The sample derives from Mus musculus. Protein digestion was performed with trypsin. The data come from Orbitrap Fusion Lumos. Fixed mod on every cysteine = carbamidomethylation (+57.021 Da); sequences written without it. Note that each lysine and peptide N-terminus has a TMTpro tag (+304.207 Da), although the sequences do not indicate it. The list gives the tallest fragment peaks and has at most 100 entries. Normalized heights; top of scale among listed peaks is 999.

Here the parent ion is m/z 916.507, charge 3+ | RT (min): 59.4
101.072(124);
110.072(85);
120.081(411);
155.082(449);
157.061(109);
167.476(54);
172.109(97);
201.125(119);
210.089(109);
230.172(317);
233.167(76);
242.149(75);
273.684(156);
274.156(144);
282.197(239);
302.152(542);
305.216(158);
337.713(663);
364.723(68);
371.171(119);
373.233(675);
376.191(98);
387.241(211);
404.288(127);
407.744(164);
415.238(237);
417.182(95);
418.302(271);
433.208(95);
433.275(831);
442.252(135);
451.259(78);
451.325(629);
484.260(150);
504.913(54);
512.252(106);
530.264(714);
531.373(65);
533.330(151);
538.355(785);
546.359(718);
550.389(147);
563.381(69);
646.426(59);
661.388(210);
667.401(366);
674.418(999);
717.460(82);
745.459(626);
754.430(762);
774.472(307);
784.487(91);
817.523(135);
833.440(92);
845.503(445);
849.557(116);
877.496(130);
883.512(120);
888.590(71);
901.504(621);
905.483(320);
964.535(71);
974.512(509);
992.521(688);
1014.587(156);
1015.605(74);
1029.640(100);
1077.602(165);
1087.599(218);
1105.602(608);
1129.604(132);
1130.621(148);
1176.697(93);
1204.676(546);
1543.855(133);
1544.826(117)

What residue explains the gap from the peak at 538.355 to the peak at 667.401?
The spacing comes out at 129.046. That corresponds to glutamate (E), residue mass 129.043.

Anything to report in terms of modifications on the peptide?
No, nothing to report.

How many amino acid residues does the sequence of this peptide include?
Residue count: 19.

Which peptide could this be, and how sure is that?
QLQACSLVPGFIDIFSESK (confident, 99%)

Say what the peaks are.
451.325 is y1, 538.355 is y2, 667.401 is y3, 754.430 is y4, 901.504 is y5, 451.259 is y5(2+), 1014.587 is y6, 1129.604 is y7, 1543.855 is y11, 433.275 is b1, 546.359 is b2, 674.418 is b3, 745.459 is b4, 905.483 is b5, 992.521 is b6, 1105.602 is b7, 1204.676 is b8, 442.252 is y5-18(2+), 974.512 is b6-18, 1087.599 is b7-18, 646.426 is a3, 717.460 is a4, 877.496 is a5, 155.082 is int(PG), 201.125 is int(SL), 242.149 is int(LQ), 302.152 is int(PGF), 376.191 is int(FID), 415.238 is int(PGFI), 433.208 is int(GFID), 530.264 is int(PGFID), 101.072 is immonium Q, 120.081 is immonium F, 305.216 is intact tag

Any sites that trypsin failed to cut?
No, none.

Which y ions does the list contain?
y1, y2, y3, y4, y5, y6, y7 and y11.